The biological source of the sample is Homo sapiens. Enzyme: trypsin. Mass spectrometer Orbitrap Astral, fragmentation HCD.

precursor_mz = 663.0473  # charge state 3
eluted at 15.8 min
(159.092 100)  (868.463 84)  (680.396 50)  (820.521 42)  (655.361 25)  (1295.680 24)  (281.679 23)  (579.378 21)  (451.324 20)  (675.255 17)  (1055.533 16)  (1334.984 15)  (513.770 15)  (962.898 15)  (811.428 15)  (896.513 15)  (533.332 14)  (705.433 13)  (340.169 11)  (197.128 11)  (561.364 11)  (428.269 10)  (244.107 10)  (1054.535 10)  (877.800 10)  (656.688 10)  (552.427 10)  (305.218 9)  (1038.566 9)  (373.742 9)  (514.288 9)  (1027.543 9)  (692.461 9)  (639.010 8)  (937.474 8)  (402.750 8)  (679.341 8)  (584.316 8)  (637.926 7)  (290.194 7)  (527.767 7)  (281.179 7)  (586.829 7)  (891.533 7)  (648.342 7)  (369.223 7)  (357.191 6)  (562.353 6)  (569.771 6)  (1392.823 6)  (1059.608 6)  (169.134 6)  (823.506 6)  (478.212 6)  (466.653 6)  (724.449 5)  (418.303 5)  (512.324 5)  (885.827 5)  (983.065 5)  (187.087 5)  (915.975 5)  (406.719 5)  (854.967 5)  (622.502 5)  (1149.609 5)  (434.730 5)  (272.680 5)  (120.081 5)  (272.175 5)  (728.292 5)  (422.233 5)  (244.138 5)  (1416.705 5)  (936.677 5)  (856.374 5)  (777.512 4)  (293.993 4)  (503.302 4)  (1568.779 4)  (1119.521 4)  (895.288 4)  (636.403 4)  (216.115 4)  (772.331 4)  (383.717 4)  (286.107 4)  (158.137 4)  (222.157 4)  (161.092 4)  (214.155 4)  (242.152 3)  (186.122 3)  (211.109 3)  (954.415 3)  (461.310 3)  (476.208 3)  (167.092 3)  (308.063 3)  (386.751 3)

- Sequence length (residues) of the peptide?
  It has 12 residues.

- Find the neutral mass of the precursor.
  Neutral mass = 3 × (m/z − 1.00728) = 1986.120 Da.

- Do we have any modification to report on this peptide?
  Yes, list a TMTpro tag on the N-terminus and a TMTpro tag on K12.

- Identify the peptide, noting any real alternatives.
  [+304.2071]-LDFMGWLGAIQK[+304.2071]
Confidence: near certain, 99%
Other contenders: none in contention

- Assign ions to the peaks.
  451.324 (y1), 579.378 (y2), 290.194 (y2 2+), 692.461 (y3), 820.521 (y5), 418.303 (b1), 533.332 (b2), 680.396 (b3), 811.428 (b4), 868.463 (b5), 1054.535 (b6), 1295.680 (b9), 562.353 (y2-NH3), 281.679 (y2-NH3 2+), 373.742 (y4-NH3 2+), 1149.609 (b7-H2O), 214.155 (internal IQ-CO), 216.115 (internal GW-CO), 242.152 (internal IQ), 244.107 (internal GW), 357.191 (internal GWL), 120.081 (imm. F), 159.092 (imm. W), 305.218 (intact tag)

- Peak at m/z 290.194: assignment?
  m/z: 290.194 | Ion: y2 2+ | Description: the last 2 residues (QK), charge 2+

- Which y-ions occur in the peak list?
  y1, y2, y3 and y5.